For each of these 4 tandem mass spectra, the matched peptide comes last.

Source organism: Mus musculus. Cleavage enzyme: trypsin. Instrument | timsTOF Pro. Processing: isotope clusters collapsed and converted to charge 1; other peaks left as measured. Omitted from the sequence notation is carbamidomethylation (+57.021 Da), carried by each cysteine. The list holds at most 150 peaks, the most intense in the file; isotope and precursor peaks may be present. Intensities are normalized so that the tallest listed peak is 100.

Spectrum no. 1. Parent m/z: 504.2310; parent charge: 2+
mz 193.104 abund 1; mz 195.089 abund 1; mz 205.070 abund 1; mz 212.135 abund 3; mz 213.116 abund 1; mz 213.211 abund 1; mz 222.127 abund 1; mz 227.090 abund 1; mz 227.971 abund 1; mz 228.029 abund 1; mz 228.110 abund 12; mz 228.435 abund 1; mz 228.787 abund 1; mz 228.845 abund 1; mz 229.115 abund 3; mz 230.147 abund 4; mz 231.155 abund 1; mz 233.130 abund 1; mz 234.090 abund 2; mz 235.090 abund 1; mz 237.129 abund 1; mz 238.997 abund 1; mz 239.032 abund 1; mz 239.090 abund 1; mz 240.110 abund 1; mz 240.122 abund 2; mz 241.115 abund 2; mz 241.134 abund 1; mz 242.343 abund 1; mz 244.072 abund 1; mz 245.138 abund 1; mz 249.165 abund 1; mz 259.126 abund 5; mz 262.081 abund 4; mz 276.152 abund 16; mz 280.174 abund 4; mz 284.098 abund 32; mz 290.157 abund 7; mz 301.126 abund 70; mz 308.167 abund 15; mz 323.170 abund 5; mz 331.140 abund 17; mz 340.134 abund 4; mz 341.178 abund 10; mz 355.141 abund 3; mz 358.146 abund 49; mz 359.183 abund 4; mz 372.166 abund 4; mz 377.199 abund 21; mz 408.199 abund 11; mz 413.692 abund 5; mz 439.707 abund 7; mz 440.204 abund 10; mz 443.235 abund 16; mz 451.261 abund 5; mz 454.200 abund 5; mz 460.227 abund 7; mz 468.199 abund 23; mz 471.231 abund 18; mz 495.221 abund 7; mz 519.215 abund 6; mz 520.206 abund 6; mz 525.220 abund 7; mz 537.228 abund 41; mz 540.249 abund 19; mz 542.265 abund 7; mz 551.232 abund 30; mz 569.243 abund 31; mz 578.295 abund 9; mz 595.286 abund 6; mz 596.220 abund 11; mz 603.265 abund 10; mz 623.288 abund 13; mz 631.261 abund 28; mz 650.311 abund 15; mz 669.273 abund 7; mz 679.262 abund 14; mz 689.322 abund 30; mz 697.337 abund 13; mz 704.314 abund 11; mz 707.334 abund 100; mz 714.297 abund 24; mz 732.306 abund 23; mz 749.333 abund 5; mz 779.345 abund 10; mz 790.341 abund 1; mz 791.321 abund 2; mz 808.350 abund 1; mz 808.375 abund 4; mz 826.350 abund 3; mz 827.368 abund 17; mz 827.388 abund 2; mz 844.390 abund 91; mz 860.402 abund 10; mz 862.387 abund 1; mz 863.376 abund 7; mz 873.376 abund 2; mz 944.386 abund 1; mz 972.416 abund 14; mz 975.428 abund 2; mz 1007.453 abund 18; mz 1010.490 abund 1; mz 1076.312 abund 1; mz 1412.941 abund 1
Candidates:
- YHGICTKE, probability 0.99
Monoisotopic mass: 1006.4542 Da
Bonds covered: 7 of 7
Organism: Mus musculus
Residues the ladder does not order: none
Fragment ions: 276.152 = y2, 377.199 = y3, 537.228 = y4, 650.311 = y5, 707.334 = y6, 844.390 = y7, 301.126 = b2, 358.146 = b3, 471.231 = b4, 631.261 = b5, 732.306 = b6, 860.402 = b7, 259.126 = y2-NH3, 519.215 = y4-H2O, 520.206 = y4-NH3, 689.322 = y6-H2O, 827.368 = y7-NH3, 413.692 = y7-H2O(2+), 340.134 = b3-H2O, 714.297 = b6-H2O, 443.235 = a4, 603.265 = a5, 704.314 = a6, 495.221 = precursor-H2O(2+), 1007.453 = precursor, 212.135 = internal-TK-H2O, 230.147 = internal-TK, 234.090 = internal-CT-CO, 244.072 = internal-CT-H2O, 262.081 = internal-CT, 308.167 = internal-HGI, 331.140 = internal-GIC, 468.199 = internal-HGIC

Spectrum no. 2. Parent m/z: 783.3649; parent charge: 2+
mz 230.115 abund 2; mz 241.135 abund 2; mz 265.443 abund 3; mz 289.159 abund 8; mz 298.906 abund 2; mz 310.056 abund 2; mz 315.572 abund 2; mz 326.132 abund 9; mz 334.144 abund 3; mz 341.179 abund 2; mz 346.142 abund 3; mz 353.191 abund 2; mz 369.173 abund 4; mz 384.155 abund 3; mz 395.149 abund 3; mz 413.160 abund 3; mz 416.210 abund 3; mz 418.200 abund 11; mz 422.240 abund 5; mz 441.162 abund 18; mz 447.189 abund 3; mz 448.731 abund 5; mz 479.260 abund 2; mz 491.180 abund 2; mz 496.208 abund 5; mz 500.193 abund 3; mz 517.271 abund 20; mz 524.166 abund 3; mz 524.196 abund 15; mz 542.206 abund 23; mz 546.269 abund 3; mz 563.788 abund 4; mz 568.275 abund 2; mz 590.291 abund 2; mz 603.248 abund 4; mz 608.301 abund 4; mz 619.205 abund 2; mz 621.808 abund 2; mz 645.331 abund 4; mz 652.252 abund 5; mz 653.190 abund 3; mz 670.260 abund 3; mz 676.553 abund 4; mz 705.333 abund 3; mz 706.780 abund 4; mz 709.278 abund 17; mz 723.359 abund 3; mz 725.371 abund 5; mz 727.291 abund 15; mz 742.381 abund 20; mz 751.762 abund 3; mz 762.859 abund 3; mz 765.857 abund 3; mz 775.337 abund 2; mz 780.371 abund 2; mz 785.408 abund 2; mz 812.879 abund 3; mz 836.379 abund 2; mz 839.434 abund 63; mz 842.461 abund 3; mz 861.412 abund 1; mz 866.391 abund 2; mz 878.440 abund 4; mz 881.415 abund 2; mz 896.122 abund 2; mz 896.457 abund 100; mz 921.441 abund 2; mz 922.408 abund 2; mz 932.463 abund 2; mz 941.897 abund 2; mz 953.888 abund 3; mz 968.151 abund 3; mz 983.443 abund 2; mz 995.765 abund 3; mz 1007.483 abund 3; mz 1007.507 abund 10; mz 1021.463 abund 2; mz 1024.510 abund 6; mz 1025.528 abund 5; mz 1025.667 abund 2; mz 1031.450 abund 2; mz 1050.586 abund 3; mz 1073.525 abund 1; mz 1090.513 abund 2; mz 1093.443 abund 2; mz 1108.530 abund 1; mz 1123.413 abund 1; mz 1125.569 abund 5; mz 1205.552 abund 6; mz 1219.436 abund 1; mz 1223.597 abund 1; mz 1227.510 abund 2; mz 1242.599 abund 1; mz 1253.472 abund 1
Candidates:
- (-17.03)-QDVDTQGPPQVENR, probability 0.99
Monoisotopic mass: 1564.7118 Da
Bonds covered: 10 of 13
Organism: Mus musculus
Residues the ladder does not order: Q1-V3, N13-R14
Fragment ions: 289.159 = y2, 418.200 = y3, 517.271 = y4, 645.331 = y5, 742.381 = y6, 839.434 = y7, 896.457 = y8, 448.731 = y8(2+), 1024.510 = y9, 1125.569 = y10, 326.132 = b3, 441.162 = b4, 542.206 = b5, 670.260 = b6, 727.291 = b7, 878.440 = y8-H2O, 1007.483 = y9-NH3, 1108.530 = y10-NH3, 524.196 = b5-H2O, 652.252 = b6-H2O, 709.278 = b7-H2O, 1031.450 = b10-H2O, 230.115 = internal-TQ, 422.240 = internal-PPQV

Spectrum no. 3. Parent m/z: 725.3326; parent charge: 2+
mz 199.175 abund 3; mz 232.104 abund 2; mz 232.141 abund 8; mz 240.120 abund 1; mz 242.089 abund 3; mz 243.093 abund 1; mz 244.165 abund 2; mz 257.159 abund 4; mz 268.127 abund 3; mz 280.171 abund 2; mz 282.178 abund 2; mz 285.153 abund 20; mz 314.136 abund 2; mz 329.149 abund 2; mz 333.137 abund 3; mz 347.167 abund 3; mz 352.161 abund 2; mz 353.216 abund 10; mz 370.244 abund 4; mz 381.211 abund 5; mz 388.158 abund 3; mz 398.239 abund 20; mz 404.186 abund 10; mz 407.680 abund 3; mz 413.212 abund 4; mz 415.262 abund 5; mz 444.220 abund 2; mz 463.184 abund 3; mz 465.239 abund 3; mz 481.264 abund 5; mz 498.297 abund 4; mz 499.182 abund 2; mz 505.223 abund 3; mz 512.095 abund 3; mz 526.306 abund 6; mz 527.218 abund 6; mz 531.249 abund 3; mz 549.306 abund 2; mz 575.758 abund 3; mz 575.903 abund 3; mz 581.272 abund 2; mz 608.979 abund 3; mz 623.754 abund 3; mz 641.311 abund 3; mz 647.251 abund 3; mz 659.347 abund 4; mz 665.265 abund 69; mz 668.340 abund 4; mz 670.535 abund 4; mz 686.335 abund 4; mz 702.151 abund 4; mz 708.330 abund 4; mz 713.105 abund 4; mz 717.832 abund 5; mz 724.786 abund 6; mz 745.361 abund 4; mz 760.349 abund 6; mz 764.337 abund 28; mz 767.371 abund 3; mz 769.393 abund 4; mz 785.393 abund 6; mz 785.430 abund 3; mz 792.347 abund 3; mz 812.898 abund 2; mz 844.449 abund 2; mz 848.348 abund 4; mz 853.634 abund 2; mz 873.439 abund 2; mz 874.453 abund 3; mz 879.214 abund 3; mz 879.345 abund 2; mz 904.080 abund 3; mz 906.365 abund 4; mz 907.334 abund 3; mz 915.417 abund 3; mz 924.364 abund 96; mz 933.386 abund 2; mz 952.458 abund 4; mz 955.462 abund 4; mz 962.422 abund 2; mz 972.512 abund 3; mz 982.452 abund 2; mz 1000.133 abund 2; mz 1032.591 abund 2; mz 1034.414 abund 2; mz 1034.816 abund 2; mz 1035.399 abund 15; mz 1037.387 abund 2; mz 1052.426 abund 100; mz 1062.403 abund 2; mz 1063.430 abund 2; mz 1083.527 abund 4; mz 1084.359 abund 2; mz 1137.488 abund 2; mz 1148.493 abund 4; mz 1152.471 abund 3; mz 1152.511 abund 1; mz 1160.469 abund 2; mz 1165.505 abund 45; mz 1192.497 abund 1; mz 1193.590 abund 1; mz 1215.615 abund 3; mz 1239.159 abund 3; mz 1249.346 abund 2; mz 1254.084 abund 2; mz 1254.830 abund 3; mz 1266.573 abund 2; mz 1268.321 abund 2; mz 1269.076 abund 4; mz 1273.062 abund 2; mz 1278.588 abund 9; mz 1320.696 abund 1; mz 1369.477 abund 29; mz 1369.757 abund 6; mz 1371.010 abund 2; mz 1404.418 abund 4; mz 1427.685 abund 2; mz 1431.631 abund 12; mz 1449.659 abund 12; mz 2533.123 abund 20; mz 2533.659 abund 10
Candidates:
- SM(+15.99)GWVLTQSPDGR, probability 0.90
Monoisotopic mass: 1448.6718 Da
Bonds covered: 8 of 12
Organism: Mus musculus
Residues the ladder does not order: S1-M2, G3-W4, T7-Q8, G12-R13
Fragment ions: 232.141 = y2, 347.167 = y3, 444.220 = y4, 531.249 = y5, 760.349 = y7, 873.439 = y8, 972.512 = y9, 1215.615 = y11, 641.311 = y6-H2O

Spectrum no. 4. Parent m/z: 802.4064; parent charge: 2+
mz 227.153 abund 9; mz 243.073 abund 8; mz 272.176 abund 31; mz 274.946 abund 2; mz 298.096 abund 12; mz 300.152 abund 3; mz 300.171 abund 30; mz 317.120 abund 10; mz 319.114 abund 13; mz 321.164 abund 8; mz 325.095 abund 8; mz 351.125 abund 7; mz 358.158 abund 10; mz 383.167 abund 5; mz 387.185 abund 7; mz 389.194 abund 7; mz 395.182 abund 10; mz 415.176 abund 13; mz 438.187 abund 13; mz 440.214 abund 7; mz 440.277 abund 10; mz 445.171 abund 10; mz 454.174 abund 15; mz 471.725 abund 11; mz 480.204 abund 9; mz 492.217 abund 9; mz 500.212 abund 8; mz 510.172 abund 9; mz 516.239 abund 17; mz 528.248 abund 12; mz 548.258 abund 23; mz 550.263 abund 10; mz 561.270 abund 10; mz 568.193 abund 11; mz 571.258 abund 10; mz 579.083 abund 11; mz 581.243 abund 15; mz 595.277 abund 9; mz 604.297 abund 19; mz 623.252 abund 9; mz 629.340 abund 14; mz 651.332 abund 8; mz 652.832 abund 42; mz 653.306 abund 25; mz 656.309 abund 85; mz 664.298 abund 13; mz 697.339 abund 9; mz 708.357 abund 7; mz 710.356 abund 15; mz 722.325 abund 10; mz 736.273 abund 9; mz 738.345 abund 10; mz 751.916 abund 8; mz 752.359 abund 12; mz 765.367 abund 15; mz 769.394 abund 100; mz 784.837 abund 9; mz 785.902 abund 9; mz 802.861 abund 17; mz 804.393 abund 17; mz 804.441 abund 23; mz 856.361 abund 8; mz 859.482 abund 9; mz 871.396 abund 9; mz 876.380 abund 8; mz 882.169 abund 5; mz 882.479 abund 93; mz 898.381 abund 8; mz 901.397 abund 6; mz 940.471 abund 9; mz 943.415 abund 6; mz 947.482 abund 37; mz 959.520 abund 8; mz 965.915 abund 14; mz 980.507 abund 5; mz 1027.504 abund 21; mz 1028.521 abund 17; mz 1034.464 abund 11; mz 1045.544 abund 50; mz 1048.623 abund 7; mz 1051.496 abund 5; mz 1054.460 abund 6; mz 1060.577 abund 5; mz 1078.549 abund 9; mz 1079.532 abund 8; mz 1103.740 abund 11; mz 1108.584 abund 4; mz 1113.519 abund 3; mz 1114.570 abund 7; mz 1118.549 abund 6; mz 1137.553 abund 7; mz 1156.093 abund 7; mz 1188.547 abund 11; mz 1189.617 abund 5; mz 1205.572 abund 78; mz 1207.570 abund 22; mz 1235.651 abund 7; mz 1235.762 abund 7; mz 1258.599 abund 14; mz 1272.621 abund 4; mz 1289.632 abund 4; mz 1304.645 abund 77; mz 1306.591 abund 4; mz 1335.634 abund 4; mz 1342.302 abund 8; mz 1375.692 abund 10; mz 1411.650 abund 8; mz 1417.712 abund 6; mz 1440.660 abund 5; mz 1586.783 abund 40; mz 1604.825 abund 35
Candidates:
- WLVCYLLQESHR, probability 0.99
Monoisotopic mass: 1602.7977 Da
Bonds covered: 8 of 11
Organism: Mus musculus
Residues the ladder does not order: E9-R12
Fragment ions: 528.248 = y4, 656.309 = y5, 769.394 = y6, 882.479 = y7, 1045.544 = y8, 1205.572 = y9, 1304.645 = y10, 652.832 = y10(2+), 1417.712 = y11, 300.171 = b2, 722.325 = b5, 752.359 = y6-NH3, 1028.521 = y8-NH3, 1188.547 = y9-NH3, 272.176 = a2